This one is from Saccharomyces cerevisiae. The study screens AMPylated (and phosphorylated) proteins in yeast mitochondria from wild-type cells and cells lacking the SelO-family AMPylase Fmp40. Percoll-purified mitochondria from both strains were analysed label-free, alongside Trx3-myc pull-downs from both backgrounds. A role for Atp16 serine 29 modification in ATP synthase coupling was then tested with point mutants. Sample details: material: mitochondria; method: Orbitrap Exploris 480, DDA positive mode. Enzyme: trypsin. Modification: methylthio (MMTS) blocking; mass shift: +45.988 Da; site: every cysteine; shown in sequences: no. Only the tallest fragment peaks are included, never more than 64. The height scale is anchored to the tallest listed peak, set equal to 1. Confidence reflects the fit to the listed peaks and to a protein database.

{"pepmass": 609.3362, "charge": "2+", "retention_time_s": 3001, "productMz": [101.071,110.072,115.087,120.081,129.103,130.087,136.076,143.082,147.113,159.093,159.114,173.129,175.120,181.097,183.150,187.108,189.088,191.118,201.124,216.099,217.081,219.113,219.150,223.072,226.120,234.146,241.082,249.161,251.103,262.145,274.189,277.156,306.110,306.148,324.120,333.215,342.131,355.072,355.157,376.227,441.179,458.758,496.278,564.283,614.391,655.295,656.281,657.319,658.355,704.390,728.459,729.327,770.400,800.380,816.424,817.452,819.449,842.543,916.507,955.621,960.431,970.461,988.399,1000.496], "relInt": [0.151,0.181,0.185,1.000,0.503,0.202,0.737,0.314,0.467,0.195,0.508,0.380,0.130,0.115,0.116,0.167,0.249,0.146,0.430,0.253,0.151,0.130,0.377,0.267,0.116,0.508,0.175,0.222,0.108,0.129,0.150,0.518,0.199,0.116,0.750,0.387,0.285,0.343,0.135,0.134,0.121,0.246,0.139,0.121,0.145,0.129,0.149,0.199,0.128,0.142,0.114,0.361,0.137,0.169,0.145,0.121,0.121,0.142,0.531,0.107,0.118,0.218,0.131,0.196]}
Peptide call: TSIPQFHFLK (confidence 90%)
Modified residues: none
Molecular formula: C59H88N14O14
Theoretical neutral mass: 1216.6604 Da
Error: -2.1 ppm
Matched intensity: 25%
Cleavages seen: 4 of 9
From protein: Glucosidase 2 subunit alpha (ROT2, P38138)
Taxon: Saccharomyces cerevisiae
Residues whose order the peaks leave open: T1-S2, Q5-L9
Assignments: 101.07 (imm. Q); 110.07 (imm. H); 120.08 (imm. F); 129.10 (y1-H2O); 130.09 (y1-NH3); 147.11 (y1); 189.09 (b2); 458.76 (y7++); 657.32 (PQFHF internal); 770.40 (PQFHFL internal); 819.45 (y6); 916.51 (y7)